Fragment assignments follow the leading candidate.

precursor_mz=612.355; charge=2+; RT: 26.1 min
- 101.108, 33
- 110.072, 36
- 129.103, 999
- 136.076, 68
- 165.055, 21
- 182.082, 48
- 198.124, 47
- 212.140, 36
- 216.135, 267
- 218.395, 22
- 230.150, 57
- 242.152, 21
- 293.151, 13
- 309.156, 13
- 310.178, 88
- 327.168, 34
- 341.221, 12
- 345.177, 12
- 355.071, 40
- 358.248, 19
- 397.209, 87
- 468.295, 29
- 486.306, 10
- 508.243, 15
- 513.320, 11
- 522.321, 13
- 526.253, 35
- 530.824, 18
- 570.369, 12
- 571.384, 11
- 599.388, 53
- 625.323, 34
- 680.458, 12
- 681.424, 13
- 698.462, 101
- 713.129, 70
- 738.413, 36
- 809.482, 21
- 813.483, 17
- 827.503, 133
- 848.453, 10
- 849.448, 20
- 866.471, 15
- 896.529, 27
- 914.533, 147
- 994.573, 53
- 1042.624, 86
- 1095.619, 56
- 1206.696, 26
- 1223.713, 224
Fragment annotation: y1 (182.08), y2 (310.18), y3 (397.21), y4 (526.25), y5 (625.32), y6 (738.41), y7 (866.47), y8 (994.57), y9 (1095.62), b2 (230.15), b3 (358.25), b4 (486.31), b5 (599.39), b6 (698.46), b7 (827.50), b8 (914.53), b9 (1042.62), y2-NH3 (293.15), y4-H2O (508.24), y7-H2O (848.45), y7-NH3 (849.45), b2-H2O (212.14), b3-NH3 (341.22), b4-H2O (468.30), b6-H2O (680.46), b6-NH3 (681.42), b7-H2O (809.48), b8-H2O (896.53), a1 (101.11), precursor (1223.71), int SK-H2O (198.12), int SK (216.14), int QL (242.15), int ESK-H2O (327.17), int ESK (345.18), immonium Y (136.08)
Candidate: KTKQLVESKY
Confidence: confident
Not ruled out: none
Modified residues: none
Elemental formula: C55H94N14O17
Calculated mass: 1222.6921 Da
Cleavages seen: 9 of 9
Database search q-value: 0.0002
Organism: Homo sapiens
Stretches of unproven order: none

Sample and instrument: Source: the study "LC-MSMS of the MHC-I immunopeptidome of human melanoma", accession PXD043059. The sample was obtained from Homo sapiens. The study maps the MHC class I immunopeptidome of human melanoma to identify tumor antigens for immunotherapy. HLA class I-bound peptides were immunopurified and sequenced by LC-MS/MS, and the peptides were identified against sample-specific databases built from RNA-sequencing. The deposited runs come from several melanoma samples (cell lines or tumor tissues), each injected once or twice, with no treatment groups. Sample details: extract: MHC class I immunoprecipitated peptides. The experiment did not involve protease digestion of the sample. Instrument of acquisition: orbitrap.